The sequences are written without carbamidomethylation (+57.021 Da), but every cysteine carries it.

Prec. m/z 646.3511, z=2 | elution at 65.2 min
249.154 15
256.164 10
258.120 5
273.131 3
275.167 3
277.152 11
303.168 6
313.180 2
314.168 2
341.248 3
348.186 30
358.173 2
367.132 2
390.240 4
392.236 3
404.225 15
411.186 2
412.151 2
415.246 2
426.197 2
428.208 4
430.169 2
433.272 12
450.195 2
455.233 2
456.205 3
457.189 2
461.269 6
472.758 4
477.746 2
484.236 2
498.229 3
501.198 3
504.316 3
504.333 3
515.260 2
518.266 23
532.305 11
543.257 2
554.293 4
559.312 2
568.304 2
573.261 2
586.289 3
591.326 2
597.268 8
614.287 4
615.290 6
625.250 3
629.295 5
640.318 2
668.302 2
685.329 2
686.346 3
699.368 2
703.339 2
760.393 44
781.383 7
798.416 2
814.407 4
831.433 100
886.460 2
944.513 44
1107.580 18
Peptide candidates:
1. ALYIALENWAK: very strong
Modified residues: none
Molecular formula: C62H94N14O16
Monoisotopic mass: 1290.6972 Da
Intensity explained: 68%
Bonds covered: 6 of 10
Measured neutral mass: 1290.688 Da
Order not fixed by the main ion series: A1-L2, L6-E7, W9-K11
Explained peaks:
| m/z | ion |
|---|---|
| 831.433 | y7 |
| 944.513 | y8 |
| 760.393 | y6 |
| 348.186 | b3 |
| 518.266 | y4 |
| 1107.580 | y9 |
| 404.225 | y3 |
| 532.305 | b5 |
| 277.152 | int. LY |
| 461.269 | b4 |
| 629.295 | y5-H2O |
| 258.120 | int. WA |
| 814.407 | y7-NH3 |
| 428.208 | int. ALEN |
| 554.293 | y9 2+ |
| 472.758 | y8 2+ |
| 504.316 | a5 |
| 430.169 | int. ENW |
| 314.168 | int. ALE |

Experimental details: Digestion enzyme: trypsin.